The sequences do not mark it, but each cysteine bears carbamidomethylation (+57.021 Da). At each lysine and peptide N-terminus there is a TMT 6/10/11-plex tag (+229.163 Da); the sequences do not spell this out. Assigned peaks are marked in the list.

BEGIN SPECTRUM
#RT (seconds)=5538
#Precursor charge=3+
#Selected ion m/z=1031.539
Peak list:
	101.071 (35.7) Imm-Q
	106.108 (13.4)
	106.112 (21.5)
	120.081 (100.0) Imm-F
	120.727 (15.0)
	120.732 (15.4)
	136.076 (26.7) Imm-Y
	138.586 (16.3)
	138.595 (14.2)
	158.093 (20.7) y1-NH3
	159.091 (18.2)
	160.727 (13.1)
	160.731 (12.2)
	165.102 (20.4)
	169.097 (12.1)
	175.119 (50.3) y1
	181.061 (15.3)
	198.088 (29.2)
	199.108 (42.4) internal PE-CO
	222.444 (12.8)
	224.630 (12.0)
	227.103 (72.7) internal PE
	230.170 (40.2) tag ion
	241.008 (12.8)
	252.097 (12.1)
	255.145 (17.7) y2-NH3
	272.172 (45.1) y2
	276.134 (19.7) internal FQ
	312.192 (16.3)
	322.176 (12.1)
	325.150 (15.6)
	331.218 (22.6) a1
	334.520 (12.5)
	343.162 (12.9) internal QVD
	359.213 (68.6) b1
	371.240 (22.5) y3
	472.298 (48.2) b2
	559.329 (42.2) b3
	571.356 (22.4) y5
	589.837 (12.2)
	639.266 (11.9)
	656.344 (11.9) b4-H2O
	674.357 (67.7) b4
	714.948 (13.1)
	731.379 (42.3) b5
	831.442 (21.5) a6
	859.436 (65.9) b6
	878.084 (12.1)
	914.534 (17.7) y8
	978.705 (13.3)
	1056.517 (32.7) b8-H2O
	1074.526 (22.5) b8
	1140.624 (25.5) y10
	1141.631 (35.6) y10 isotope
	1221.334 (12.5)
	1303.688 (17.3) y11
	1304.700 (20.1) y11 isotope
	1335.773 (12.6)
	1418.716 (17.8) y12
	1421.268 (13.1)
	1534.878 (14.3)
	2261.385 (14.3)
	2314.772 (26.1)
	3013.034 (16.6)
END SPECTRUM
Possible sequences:
1. ELSN(+0.98)GQQSLLFQVDYPEITESIVPR (99%)
Formula: C135[13C]4H219N32[15N]O46; Calculated monoisotopic mass: 3091.5917 Da; Matched intensity: 69%; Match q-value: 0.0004; Protein: Splicing factor 3A subunit 2 (Sf3a2, Q9VU15); Organism: Drosophila melanogaster

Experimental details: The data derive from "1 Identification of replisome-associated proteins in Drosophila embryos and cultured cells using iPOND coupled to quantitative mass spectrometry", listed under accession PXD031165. In terms of species, the sample is from Drosophila melanogaster. Sample conditions: material: whole embryos; time: 3-5 h after egg laying (post-MZT); extract: iPOND streptavidin pull-down of EdU-labelled nascent chromatin; multiplexed conditions: EdU pulse and thymidine chase replicates. The enzyme used for digestion was trypsin. These are HCD spectra.